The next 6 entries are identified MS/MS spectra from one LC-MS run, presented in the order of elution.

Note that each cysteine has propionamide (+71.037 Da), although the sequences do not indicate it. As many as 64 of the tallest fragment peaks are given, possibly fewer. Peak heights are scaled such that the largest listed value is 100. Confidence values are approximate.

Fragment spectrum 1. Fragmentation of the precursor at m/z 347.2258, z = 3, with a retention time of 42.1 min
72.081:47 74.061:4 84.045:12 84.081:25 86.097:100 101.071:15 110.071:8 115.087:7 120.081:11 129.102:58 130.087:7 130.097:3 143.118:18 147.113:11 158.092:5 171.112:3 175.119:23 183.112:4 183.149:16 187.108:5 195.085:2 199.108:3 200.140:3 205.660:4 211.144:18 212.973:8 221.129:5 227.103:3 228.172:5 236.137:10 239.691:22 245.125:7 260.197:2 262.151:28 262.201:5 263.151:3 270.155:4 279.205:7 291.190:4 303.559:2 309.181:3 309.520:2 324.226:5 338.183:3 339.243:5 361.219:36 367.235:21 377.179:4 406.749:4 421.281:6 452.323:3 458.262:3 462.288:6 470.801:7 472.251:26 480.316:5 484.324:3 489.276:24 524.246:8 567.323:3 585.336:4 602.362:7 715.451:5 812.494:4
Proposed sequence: VKPLLQVSR
Estimated probability: 99%
Mods: none
Calculated monoisotopic mass: 1038.6550 Da
Measured neutral mass: 1038.656 Da
Annotation:
72.081 47 immonium V
74.061 4 n/a
84.045 12 immonium Q-NH3
84.081 25 immonium K-NH3
86.097 100 immonium L/I
101.071 15 immonium Q
110.071 8 n/a
115.087 7 n/a
120.081 11 n/a
129.102 58 n/a
130.087 7 n/a
130.097 3 n/a
143.118 18 n/a
147.113 11 n/a
158.092 5 y1-NH3
171.112 3 n/a
175.119 23 y1
183.112 4 n/a
183.149 16 n/a
187.108 5 internal-VS
195.085 2 n/a
199.108 3 n/a
200.140 3 n/a
205.660 4 n/a
211.144 18 b2-NH3
212.973 8 n/a
221.129 5 n/a
227.103 3 n/a
228.172 5 b2
236.137 10 y4-H2O++
239.691 22 n/a
245.125 7 y2-NH3
260.197 2 n/a
262.151 28 y2
262.201 5 n/a
263.151 3 n/a
270.155 4 n/a
279.205 7 n/a
291.190 4 n/a
303.559 2 n/a
309.181 3 n/a
309.520 2 n/a
324.226 5 internal-PLL
338.183 3 n/a
339.243 5 n/a
361.219 36 y3
367.235 21 n/a
377.179 4 n/a
406.749 4 y7++
421.281 6 b4-NH3
452.323 3 internal-KPLL
458.262 3 n/a
462.288 6 y8-NH3++
470.801 7 y8++
472.251 26 y4-NH3
480.316 5 n/a
484.324 3 n/a
489.276 24 y4
524.246 8 n/a
567.323 3 n/a
585.336 4 y5-NH3
602.362 7 y5
715.451 5 y6
812.494 4 y7

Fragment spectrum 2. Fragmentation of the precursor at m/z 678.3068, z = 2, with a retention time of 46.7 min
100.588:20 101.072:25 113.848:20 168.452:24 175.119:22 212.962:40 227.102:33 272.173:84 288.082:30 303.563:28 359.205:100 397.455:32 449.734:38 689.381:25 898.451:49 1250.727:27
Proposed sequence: [Acetyl]-ADDGGPEEALSPR
Estimated probability: 90%
Mods: acetylation on the N-terminus
Calculated monoisotopic mass: 1354.6001 Da
Measured neutral mass: 1354.599 Da
Annotation:
100.588 20 n/a
101.072 25 n/a
113.848 20 n/a
168.452 24 n/a
175.119 22 y1
212.962 40 n/a
227.102 33 internal-PE
272.173 84 y2
288.082 30 internal-DDG
303.563 28 n/a
359.205 100 y3
397.455 32 n/a
449.734 38 y8++
689.381 25 n/a
898.451 49 y8
1250.727 27 n/a

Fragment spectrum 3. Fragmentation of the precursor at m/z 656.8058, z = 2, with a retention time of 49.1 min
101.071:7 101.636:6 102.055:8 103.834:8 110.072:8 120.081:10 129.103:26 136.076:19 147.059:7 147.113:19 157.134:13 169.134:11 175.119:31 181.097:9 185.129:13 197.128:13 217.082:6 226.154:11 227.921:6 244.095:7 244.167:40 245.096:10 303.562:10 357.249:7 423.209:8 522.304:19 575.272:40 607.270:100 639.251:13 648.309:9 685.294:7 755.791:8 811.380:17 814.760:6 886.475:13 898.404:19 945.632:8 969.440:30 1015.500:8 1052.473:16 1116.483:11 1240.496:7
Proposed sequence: VPM[Oxidation]ASCDFSIR
Estimated probability: 99%
Mods: oxidation on M3
Calculated monoisotopic mass: 1311.5951 Da
Measured neutral mass: 1311.597 Da
Annotation:
101.071 7 n/a
101.636 6 n/a
102.055 8 n/a
103.834 8 n/a
110.072 8 n/a
120.081 10 immonium F
129.103 26 n/a
136.076 19 n/a
147.059 7 n/a
147.113 19 n/a
157.134 13 n/a
169.134 11 a2
175.119 31 y1
181.097 9 n/a
185.129 13 n/a
197.128 13 b2
217.082 6 n/a
226.154 11 n/a
227.921 6 n/a
244.095 7 n/a
244.167 40 n/a
245.096 10 internal-PM[Oxidation]
303.562 10 n/a
357.249 7 n/a
423.209 8 n/a
522.304 19 y4
575.272 40 y10-CH4SO++
607.270 100 y10++
639.251 13 n/a
648.309 9 n/a
685.294 7 n/a
755.791 8 n/a
811.380 17 y6
814.760 6 n/a
886.475 13 n/a
898.404 19 y7
945.632 8 n/a
969.440 30 y8
1015.500 8 n/a
1052.473 16 n/a
1116.483 11 y9
1240.496 7 n/a

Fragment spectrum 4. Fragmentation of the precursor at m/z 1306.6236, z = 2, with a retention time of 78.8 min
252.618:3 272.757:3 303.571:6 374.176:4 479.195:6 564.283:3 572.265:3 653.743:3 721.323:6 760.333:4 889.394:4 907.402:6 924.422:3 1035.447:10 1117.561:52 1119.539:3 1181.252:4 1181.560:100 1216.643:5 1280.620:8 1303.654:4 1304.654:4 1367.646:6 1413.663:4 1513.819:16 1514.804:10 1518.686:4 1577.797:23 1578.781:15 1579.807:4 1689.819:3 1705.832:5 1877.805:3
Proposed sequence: FAMELEGEQPLSVPPSTNSM[Oxidation]LYR
Estimated probability: 90%
Mods: oxidation on M20
Calculated monoisotopic mass: 2611.2298 Da
Measured neutral mass: 2611.233 Da
Annotation:
252.618 3 n/a
272.757 3 n/a
303.571 6 n/a
374.176 4 internal-MEL
479.195 6 b4
564.283 3 n/a
572.265 3 n/a
653.743 3 n/a
721.323 6 b6
760.333 4 b7-H2O
889.394 4 n/a
907.402 6 b8
924.422 3 n/a
1035.447 10 b9
1117.561 52 y10-CH4SO
1119.539 3 n/a
1181.252 4 n/a
1181.560 100 y10
1216.643 5 n/a
1280.620 8 y11
1303.654 4 y12-CH4SO
1304.654 4 y12-CH4SO isotope
1367.646 6 y12
1413.663 4 b13-H2O
1513.819 16 n/a
1514.804 10 n/a
1518.686 4 n/a
1577.797 23 y14
1578.781 15 n/a
1579.807 4 n/a
1689.819 3 n/a
1705.832 5 y15
1877.805 3 n/a

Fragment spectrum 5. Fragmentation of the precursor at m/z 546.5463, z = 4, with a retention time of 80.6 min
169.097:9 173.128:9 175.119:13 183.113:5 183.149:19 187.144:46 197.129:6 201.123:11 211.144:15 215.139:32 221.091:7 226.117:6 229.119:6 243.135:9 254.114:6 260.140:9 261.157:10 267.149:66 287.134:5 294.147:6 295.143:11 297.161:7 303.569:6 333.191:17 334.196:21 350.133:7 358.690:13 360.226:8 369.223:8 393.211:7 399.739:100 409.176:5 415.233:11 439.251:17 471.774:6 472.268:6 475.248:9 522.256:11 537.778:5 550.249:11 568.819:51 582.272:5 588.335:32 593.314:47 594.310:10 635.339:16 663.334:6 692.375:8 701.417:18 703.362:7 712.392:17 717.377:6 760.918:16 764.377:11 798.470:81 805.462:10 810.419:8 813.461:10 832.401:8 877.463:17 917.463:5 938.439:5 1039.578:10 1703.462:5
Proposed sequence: LSGYELPSSLPPHLVPPSHR
Estimated probability: 99%
Mods: none
Calculated monoisotopic mass: 2182.1535 Da
Measured neutral mass: 2182.156 Da
Annotation:
169.097 9 n/a
173.128 9 a2
175.119 13 y1
183.113 5 b2-H2O
183.149 19 n/a
187.144 46 n/a
197.129 6 n/a
201.123 11 b2
211.144 15 n/a
215.139 32 n/a
221.091 7 n/a
226.117 6 n/a
229.119 6 n/a
243.135 9 n/a
254.114 6 n/a
260.140 9 n/a
261.157 10 n/a
267.149 66 n/a
287.134 5 n/a
294.147 6 n/a
295.143 11 n/a
297.161 7 y5++
303.569 6 n/a
333.191 17 n/a
334.196 21 n/a
350.133 7 internal-GYE
358.690 13 n/a
360.226 8 n/a
369.223 8 n/a
393.211 7 n/a
399.739 100 n/a
409.176 5 n/a
415.233 11 n/a
439.251 17 n/a
471.774 6 n/a
472.268 6 n/a
475.248 9 n/a
522.256 11 a5
537.778 5 n/a
550.249 11 b5
568.819 51 y10++
582.272 5 n/a
588.335 32 n/a
593.314 47 y5
594.310 10 n/a
635.339 16 a6
663.334 6 b6
692.375 8 n/a
701.417 18 n/a
703.362 7 n/a
712.392 17 y13++
717.377 6 n/a
760.918 16 y14++
764.377 11 n/a
798.470 81 n/a
805.462 10 y7
810.419 8 n/a
813.461 10 n/a
832.401 8 n/a
877.463 17 n/a
917.463 5 n/a
938.439 5 n/a
1039.578 10 y9
1703.462 5 n/a
Looks chimeric with: FFPLIDVNK/2 at m/z 546.81, with 261.157 [y2], 295.143 [b2], 360.226 [y3], 475.248 [y4], 588.335 [y5], 701.417 [y6], 798.470 [y7]

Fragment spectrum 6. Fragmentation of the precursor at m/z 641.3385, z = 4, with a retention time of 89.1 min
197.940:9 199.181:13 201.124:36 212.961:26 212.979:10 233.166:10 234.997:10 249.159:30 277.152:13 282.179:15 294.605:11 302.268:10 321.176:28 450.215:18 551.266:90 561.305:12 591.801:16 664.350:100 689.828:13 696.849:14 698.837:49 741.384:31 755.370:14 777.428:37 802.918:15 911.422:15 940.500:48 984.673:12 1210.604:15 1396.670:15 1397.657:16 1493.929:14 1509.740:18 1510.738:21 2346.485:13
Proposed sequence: LSVSSDTVQHGVEGLIYLLTESSK
Estimated probability: 90%
Mods: none
Calculated monoisotopic mass: 2561.3225 Da
Measured neutral mass: 2561.325 Da
Annotation:
197.940 9 n/a
199.181 13 n/a
201.124 36 b2
212.961 26 n/a
212.979 10 n/a
233.166 10 n/a
234.997 10 n/a
249.159 30 internal-IY-CO
277.152 13 internal-IY
282.179 15 b3-H2O
294.605 11 n/a
302.268 10 n/a
321.176 28 y3
450.215 18 y4
551.266 90 y5
561.305 12 n/a
591.801 16 n/a
664.350 100 y6
689.828 13 b14-H2O++
696.849 14 n/a
698.837 49 b14++
741.384 31 n/a
755.370 14 b15++
777.428 37 y7
802.918 15 b16-H2O++
911.422 15 n/a
940.500 48 y8
984.673 12 n/a
1210.604 15 b12
1396.670 15 b14
1397.657 16 n/a
1493.929 14 n/a
1509.740 18 b15
1510.738 21 b15 isotope
2346.485 13 n/a

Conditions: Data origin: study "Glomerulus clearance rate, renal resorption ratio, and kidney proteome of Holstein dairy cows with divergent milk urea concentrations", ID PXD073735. In terms of species, the sample is from Bos taurus. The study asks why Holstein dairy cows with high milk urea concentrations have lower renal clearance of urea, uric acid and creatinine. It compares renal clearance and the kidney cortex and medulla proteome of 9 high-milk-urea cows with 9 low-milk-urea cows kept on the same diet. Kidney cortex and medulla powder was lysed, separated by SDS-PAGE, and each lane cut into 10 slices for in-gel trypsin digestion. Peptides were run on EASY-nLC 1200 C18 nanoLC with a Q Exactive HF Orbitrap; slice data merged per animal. Experimental condition: strain: German Holstein; material: kidney cortex and medulla; medium: total mixed ration, 15% crude protein. Proteins were proteolysed with trypsin. The instrument in this experiment was Q Exactive HF.